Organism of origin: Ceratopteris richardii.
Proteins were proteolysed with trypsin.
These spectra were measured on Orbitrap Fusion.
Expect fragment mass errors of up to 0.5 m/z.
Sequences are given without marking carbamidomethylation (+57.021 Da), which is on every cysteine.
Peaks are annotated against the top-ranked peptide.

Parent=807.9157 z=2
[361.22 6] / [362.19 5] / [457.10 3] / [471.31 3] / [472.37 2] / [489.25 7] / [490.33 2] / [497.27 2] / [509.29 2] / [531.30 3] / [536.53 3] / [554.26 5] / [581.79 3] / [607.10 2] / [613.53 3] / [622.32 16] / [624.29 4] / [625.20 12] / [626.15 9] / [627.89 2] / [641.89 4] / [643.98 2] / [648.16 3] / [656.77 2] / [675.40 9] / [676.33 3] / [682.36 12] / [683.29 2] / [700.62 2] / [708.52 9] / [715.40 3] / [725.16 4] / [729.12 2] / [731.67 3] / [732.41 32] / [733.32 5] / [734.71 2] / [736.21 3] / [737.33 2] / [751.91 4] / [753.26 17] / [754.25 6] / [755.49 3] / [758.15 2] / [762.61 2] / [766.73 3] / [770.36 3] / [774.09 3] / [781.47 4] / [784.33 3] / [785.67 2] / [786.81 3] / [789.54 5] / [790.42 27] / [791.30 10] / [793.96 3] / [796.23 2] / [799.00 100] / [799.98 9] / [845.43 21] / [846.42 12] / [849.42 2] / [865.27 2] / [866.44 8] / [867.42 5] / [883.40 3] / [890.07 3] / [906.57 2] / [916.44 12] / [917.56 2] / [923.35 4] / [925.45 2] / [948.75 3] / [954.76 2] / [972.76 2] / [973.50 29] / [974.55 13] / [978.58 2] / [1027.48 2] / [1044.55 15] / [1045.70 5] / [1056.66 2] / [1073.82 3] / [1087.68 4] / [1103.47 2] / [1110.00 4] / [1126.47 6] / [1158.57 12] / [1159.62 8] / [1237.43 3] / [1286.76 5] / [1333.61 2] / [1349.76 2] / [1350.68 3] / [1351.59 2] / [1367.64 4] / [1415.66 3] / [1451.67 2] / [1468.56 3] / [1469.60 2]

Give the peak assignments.
y3 361.22 | y4 489.25 | y5 675.40 | y6 732.41 | y7 845.43 | y8 916.44 | y9 973.50 | y10 1044.55 | y11 1158.57 | y13 1415.66 | y13²⁺ 708.52 | b4 457.10 | b8 770.36 | b9 883.40 | b11 1126.47 | b13 1367.64 | y4-H2O 471.31 | y6-NH3 715.40 | y10-NH3 1027.48 | b5-NH3 554.26 | b6-H2O 624.29 | b6-NH3 625.20 | b7-NH3 682.36 | b8-NH3 753.26 | b9-NH3 866.44 | b10-NH3 923.35 | b12-NH3 1237.43 | b13-NH3 1350.68 | b14-NH3 1451.67 | precursor-H2O²⁺ 799.00 | y4+i 490.33 | y5+i 676.33 | b7-NH3+i 683.29 | y6+i 733.32 | b8-NH3+i 754.25 | y7+i 846.42 | b9-NH3+i 867.42 | y8+i 917.56 | y9+i 974.55 | y10+i 1045.70 | y11+i 1159.62 | b13-NH3+i 1351.59

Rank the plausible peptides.
QAEQNAGALGWQLTK, 0.99

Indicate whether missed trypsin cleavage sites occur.
No missed cleavages.

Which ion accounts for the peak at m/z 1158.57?
The identity of the m/z 1158.57 peak is y11: the last 11 residues (NAGALGWQLTK), charge 1+.

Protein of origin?
NADP-dependent oxidoreductase domain-containing protein (KP509_06G066700, A0A8T2UJ66), residues 295 to 309.

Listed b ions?
b4, b8, b9, b11 and b13.